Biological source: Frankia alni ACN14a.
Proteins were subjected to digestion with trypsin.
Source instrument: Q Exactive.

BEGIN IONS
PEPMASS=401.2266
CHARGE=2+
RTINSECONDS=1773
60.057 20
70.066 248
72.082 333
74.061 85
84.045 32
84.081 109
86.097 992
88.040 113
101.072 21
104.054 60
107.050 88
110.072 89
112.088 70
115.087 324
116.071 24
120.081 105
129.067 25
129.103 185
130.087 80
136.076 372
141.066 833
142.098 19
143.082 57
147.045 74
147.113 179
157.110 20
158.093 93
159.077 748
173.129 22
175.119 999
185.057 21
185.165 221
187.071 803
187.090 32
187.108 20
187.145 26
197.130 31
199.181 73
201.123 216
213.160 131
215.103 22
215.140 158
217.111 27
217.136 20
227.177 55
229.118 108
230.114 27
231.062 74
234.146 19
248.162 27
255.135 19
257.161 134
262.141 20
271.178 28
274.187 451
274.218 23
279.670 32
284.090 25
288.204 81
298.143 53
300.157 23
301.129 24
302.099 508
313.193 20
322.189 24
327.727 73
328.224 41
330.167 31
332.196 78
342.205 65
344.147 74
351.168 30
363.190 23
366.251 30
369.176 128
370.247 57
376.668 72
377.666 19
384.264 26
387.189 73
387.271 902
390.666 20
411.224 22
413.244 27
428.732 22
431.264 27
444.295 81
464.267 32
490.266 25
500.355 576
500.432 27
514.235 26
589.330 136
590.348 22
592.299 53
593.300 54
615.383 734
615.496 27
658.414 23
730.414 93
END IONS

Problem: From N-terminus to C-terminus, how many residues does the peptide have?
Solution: A total of 7 residues.

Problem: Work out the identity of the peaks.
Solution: {"y(1) +R": 175.119, "y(2) +V": 274.187, "y(3) +I": 387.271, "y(4) +L": 500.355, "y(5) +D": 615.383, "y(6) +D": 730.414, "b(2) +AD": 187.071, "b(3) +D": 302.099, "y(1)-18": 157.110, "y(1)-17": 158.093, "y(2)-17": 257.161, "y(3)-17": 370.247, "b(3)-18": 284.090, "a(2)": 159.077, "int. IV-28": 185.165, "int. LI-28": 199.181, "int. DL-28": 201.123, "int. IV": 213.160, "int. LI": 227.177, "int. DL": 229.118, "int. DD": 231.062, "int. DLI": 342.205, "int. DDL": 344.147, "imm V": 72.082, "imm L/I": 86.097, "imm D": 88.040, "imm R-17": 112.088}

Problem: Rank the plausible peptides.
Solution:
- ADDLIVR (confidence 99%)

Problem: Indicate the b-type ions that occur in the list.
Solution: b2 and b3.

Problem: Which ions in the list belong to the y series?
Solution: y1, y2, y3, y4, y5 and y6.

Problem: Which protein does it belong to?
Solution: Beta-ketoadipyl CoA thiolase with thiolase-like domain (FRAAL2097, Q0RNY9), residues 23 to 29.